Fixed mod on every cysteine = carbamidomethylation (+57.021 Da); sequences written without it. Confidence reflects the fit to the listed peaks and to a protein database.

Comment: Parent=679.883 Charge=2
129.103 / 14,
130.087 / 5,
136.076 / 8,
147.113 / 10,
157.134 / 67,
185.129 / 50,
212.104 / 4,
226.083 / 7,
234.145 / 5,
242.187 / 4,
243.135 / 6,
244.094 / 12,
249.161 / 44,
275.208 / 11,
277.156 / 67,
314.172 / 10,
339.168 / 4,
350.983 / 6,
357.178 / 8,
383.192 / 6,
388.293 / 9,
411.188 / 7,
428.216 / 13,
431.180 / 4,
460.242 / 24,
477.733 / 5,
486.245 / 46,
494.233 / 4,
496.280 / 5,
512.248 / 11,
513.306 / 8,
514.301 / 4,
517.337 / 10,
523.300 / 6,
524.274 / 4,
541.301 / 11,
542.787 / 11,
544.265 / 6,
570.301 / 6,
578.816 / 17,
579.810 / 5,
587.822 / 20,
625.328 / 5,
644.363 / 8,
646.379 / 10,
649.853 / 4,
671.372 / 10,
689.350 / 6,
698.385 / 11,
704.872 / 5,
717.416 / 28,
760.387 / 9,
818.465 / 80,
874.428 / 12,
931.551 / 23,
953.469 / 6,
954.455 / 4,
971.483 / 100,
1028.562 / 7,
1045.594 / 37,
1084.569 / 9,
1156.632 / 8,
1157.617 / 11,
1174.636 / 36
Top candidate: ALENLTAEELKK (confidence 0.99)
Molecular formula: C59H103N15O21 | Protein match: Apoptosis-associated speck-like protein containing a CARD (PYCARD, Q9ULZ3) | Position in protein: 11-22 | Neutral mass: 1357.751 Da | Order not shown by the fragments: none
Peak assignments: y1-H2O = 129.103; y1-NH3 = 130.087; y1 = 147.113; a2 = 157.134; b2 = 185.129; EN-H2O internal = 226.083; LK internal = 242.187; LE internal = 243.135; EN internal = 244.094; y2 = 275.208; b3 = 314.172; LEN-H2O internal = 339.168; LEN internal = 357.178; y3 = 388.293; b4-NH3 = 411.188; b4 = 428.216; TAEE internal = 431.180; a5 = 513.306; y4 = 517.337; y9++ = 523.300; b5-NH3 = 524.274; b5 = 541.301; y10-H2O++ = 578.816; y10++ = 587.822; y11++ = 644.363; y5 = 646.379; precursor-NH3++ = 671.372; y6 = 717.416; y7 = 818.465; y8 = 931.551; b9-H2O = 953.469; y9-NH3 = 1028.562; y9 = 1045.594; y10-H2O = 1156.632; y10-NH3 = 1157.617; y10 = 1174.636

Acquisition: The sample under study is from Homo sapiens. Fragmentation mode: HCD.